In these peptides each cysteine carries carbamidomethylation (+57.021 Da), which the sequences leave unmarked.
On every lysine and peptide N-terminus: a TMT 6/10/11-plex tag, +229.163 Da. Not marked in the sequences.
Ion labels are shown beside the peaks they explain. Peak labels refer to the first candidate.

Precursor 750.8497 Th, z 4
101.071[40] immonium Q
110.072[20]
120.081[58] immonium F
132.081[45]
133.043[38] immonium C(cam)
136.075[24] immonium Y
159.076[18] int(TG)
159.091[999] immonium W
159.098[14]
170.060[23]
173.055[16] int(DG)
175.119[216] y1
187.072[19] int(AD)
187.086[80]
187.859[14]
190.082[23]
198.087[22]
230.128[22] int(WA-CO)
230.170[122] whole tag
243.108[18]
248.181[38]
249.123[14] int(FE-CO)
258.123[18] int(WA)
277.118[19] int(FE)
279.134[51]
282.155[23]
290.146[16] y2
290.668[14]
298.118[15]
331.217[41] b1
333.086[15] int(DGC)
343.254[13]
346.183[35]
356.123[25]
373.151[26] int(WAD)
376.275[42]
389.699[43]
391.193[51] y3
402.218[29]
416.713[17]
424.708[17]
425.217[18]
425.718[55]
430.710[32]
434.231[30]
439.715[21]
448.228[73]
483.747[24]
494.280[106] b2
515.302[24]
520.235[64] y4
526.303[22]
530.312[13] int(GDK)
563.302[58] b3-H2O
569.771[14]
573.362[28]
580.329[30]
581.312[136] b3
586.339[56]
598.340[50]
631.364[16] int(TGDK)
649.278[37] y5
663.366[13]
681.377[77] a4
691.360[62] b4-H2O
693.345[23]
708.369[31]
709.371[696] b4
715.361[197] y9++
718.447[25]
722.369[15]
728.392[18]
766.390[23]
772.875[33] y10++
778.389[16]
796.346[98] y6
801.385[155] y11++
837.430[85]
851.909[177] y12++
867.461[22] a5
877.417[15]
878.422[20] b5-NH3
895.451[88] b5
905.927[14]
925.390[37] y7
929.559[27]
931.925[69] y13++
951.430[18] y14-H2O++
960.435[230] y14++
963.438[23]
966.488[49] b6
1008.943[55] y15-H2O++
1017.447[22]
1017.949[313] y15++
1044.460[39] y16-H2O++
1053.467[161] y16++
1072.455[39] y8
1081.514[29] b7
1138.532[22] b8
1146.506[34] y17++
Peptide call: TYSQWADGCTGDKFEFEETDR (99%)
PTMs: only the fixed ones; Monoisotopic mass: 2999.3649 Da; Precursor error: +1.6 ppm; Bond coverage: 20 of 20; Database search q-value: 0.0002; Protein match: Rap1a immunity protein domain-containing protein (E8L03_08585, A0ABX6NEF2); Position in protein: 65-85; Measured neutral mass: 2999.370 Da

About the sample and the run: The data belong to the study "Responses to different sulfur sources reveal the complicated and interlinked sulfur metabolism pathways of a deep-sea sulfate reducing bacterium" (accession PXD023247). Organism: Oceanidesulfovibrio marinus. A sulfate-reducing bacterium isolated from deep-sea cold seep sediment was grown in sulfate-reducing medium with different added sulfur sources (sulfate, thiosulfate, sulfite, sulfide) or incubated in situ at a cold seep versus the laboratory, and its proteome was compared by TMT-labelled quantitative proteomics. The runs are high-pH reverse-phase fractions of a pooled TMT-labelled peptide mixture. Sample details: run type: fraction series; strain: CS1; material: cells. The digest was prepared with trypsin. Acquired on Q Exactive Plus with HCD.